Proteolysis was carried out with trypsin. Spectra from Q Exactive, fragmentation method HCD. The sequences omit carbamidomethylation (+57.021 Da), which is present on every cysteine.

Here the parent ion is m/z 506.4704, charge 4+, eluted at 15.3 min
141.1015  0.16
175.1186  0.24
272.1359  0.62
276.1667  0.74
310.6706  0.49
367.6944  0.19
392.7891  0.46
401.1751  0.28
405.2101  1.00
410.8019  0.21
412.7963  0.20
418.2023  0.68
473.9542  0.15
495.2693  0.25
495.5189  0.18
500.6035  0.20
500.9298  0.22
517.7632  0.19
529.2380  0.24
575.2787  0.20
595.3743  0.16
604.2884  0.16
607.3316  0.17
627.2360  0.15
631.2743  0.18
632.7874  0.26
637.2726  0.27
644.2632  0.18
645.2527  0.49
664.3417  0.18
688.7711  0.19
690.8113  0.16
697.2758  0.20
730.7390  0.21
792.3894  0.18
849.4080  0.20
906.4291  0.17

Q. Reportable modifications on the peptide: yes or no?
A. Affirmative: a diglycine remnant of ubiquitin on K13.

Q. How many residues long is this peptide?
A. The peptide has 16 residues.

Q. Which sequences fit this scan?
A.
1. RDEQDDDDKGDSK(+114.04)ETR (high, 98%)

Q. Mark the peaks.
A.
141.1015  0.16 [n/a]
175.1186  0.24 [y1]
272.1359  0.62 [b2]
276.1667  0.74 [y2]
310.6706  0.49 [n/a]
367.6944  0.19 [y5++]
392.7891  0.46 [n/a]
401.1751  0.28 [b3]
405.2101  1.00 [y3]
410.8019  0.21 [n/a]
412.7963  0.20 [n/a]
418.2023  0.68 [n/a]
473.9542  0.15 [n/a]
495.2693  0.25 [n/a]
495.5189  0.18 [n/a]
500.6035  0.20 [n/a]
500.9298  0.22 [n/a]
517.7632  0.19 [y8++]
529.2380  0.24 [b4]
575.2787  0.20 [y9++]
595.3743  0.16 [n/a]
604.2884  0.16 [n/a]
607.3316  0.17 [n/a]
627.2360  0.15 [b5-NH3]
631.2743  0.18 [n/a]
632.7874  0.26 [y10++]
637.2726  0.27 [n/a]
644.2632  0.18 [b5]
645.2527  0.49 [b11++]
664.3417  0.18 [n/a]
688.7711  0.19 [b12++]
690.8113  0.16 [n/a]
697.2758  0.20 [n/a]
730.7390  0.21 [n/a]
792.3894  0.18 [n/a]
849.4080  0.20 [y6]
906.4291  0.17 [y7]

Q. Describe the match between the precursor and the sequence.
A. The theoretical value, m/z 506.4703, yields a relative error of +0.1 ppm.

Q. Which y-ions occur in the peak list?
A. y1, y2, y3, y5, y6, y7, y8, y9 and y10.